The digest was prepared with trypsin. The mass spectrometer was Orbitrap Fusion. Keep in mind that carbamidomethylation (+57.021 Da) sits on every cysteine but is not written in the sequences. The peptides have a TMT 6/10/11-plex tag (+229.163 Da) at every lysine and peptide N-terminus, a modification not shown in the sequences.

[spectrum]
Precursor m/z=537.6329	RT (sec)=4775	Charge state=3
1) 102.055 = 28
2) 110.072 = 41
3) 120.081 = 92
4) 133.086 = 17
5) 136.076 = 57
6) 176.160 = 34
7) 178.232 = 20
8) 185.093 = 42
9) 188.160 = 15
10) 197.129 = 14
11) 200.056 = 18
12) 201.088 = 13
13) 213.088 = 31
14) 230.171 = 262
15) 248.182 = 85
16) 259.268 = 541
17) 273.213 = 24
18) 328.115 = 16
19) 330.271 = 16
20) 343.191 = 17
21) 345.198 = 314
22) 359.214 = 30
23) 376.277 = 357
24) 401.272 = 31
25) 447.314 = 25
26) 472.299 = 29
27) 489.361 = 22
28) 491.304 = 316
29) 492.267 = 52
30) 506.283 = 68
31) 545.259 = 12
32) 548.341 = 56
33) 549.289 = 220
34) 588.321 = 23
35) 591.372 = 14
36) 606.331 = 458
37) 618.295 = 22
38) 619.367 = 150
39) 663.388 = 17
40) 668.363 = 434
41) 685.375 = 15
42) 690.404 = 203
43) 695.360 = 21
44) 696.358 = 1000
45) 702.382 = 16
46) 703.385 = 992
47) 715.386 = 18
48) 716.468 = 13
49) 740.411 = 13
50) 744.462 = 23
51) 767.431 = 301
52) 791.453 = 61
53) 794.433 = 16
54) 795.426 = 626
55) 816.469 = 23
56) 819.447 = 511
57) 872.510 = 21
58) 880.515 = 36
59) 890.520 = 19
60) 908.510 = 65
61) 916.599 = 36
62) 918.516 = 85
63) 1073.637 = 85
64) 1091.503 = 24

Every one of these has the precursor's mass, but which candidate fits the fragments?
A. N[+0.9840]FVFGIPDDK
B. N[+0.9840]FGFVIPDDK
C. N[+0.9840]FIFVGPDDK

B, i.e. N[+0.9840]FGFVIPDDK. Matched ions (b and y): 9 for A, 11 for B and 7 for C.

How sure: 99%
Explained peaks:
m/z 376.277: y1
m/z 491.304: y2
m/z 606.331: y3
m/z 703.385: y4
m/z 816.469: y5
m/z 345.198: b1
m/z 492.267: b2
m/z 549.289: b3
m/z 696.358: b4
m/z 795.426: b5
m/z 908.510: b6
m/z 588.321: y3-H2O
m/z 685.375: y4-H2O
m/z 343.191: y4-H2O++
m/z 668.363: a4
m/z 767.431: a5
m/z 880.515: a6
m/z 185.093: int PD-CO
m/z 213.088: int PD
m/z 328.115: int PDD
m/z 120.081: immonium F
m/z 230.171: intact tag